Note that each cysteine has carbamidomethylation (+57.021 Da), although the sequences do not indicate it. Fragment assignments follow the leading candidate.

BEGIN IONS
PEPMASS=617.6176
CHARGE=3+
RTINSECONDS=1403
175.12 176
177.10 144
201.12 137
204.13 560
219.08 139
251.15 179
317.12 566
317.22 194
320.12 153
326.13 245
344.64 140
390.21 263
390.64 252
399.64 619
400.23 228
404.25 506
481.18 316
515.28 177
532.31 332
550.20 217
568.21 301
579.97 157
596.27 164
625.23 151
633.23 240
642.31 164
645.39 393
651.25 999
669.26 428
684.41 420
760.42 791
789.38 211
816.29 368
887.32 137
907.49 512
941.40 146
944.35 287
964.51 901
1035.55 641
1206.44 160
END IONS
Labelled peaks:
y2 204.13
y3 317.22
y4 404.25
y5 532.31
y6 645.39
y7 760.42
y8 907.49
y9 964.51
y10 1035.55
y12(2+) 642.31
b5 481.18
b6 568.21
b7 669.26
b8 816.29
b9 887.32
b10 944.35
b12 1206.44
y5-NH3 515.28
b6-H2O 550.20
b7-H2O 651.25
b7-H2O(2+) 326.13
b8-H2O(2+) 399.64
SI internal 201.12
M(+15.99)A internal 219.08
GFD internal 320.12
Match: HGDNGSTM(+15.99)AGFDIQSIGK
Confidence: 0.99
Also possible: -
Elemental formula: C76H119N23O29S
Theoretical neutral mass: 1849.8265 Da
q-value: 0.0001
Residues the ladder does not order: H1-G5, G17-K18

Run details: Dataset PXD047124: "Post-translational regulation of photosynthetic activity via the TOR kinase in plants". The material is from Nicotiana benthamiana. The peptides result from digestion with trypsin. Acquired on Q Exactive with HCD.